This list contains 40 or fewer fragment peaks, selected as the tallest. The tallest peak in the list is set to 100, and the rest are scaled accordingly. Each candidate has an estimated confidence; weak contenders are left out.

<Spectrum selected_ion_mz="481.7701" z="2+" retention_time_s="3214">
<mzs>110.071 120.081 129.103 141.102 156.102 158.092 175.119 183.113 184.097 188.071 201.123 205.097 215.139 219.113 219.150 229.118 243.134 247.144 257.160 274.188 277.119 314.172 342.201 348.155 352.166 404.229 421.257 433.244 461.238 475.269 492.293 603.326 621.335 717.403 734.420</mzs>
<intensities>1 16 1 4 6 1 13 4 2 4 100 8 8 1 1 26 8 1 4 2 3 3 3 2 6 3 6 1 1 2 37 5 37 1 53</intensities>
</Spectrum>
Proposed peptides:
- DILEAFVR | firm, 99%
Formula: C44H71N11O13; Intensity explained: 89%; Cleavages seen: 6 of 7; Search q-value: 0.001; Order taken from the database: D1-I2
Fragment assignments:
120.081	imm. F
158.092	y1-17
175.119	y1
201.123	a2
215.139	internal LE-28
219.113	internal AF
219.150	internal FV-28
229.118	b2
243.134	internal LE
247.144	internal FV
257.160	y2-17
274.188	y2
314.172	internal LEA
342.201	b3
348.155	internal EAF
404.229	y3-17
421.257	y3
461.238	internal LEAF
475.269	y4-17
492.293	y4
603.326	y5-18
621.335	y5
734.420	y6

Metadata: Proteins were cut into peptides with trypsin. Instrument used: Q Exactive. Fragmentation used: HCD.